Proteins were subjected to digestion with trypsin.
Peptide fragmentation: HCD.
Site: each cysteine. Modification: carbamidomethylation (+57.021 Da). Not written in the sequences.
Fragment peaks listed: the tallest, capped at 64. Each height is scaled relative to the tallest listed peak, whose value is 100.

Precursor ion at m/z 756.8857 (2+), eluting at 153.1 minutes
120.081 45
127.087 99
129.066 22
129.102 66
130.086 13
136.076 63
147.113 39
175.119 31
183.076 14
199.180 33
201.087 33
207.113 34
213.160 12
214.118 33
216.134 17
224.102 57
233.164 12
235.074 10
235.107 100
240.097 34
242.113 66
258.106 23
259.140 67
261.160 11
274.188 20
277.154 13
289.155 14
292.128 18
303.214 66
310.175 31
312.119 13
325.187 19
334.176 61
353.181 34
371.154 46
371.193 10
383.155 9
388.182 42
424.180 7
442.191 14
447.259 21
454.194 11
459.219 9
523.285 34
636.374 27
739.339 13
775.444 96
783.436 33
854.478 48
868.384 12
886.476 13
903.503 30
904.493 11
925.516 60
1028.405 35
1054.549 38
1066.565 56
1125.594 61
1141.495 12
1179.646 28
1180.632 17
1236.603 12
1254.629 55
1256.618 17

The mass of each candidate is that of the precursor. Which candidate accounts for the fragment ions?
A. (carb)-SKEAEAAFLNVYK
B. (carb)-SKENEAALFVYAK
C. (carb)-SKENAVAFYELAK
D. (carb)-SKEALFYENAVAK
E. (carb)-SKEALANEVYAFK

A, i.e. (carb)-SKEAEAAFLNVYK. b and y ions that find a matching peak: 13 for A, 5 for B, 5 for C, 7 for D and 7 for E.

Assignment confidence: 0.99
Fragment assignments:
imm. F 120.081
y1-H2O 129.102
y1-NH3 130.086
imm. Y 136.076
y1 147.113
b2-NH3 242.113
b2 259.140
y2 310.175
b3-NH3 371.154
b3 388.182
b4-NH3 442.191
b4 459.219
y4 523.285
y5 636.374
y6 783.436
y7 854.478
y8 925.516
y9 1054.549
y10 1125.594
y11 1254.629